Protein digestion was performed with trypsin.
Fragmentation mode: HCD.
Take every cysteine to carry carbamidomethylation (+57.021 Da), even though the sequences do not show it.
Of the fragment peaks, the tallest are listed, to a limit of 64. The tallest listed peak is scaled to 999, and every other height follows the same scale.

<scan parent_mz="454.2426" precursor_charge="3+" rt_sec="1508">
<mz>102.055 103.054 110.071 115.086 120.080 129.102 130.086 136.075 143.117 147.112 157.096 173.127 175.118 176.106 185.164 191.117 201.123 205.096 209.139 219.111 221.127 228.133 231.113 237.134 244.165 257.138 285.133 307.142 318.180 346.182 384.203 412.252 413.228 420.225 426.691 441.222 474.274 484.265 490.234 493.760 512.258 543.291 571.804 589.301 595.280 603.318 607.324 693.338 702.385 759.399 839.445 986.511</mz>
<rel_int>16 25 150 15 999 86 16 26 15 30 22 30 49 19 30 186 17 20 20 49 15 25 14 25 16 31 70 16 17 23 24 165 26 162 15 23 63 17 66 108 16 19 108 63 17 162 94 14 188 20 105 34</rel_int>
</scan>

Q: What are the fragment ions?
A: 175.12 -> y1+, 346.18 -> y3+, 474.27 -> y4+, 603.32 -> y5+, 702.39 -> y6+, 839.45 -> y7+, 420.23 -> y7++, 986.51 -> y8+, 493.76 -> y8++, 543.29 -> y9++, 571.80 -> y10++, 607.32 -> y11++, 219.11 -> b2+, 191.12 -> a2+, 129.10 -> int. GV-CO, 157.10 -> int. GV, 209.14 -> int. HV-CO, 228.13 -> int. AGV, 237.13 -> int. HV, 257.14 -> int. FH-CO, 285.13 -> int. FH, 384.20 -> int. VFH, 441.22 -> int. GVFH, 102.06 -> immonium E, 110.07 -> immonium H, 120.08 -> immonium F

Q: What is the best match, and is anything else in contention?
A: FAGVFHVEKNGR
Match confidence: confident

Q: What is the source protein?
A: CD44 antigen (CD44, P16070), residues 30 to 41.

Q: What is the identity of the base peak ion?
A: Assignment for m/z 120.080: immonium F, i.e. the immonium ion of phenylalanine.

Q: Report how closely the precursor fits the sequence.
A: We calculate m/z 454.2422, so the error is +0.9 ppm.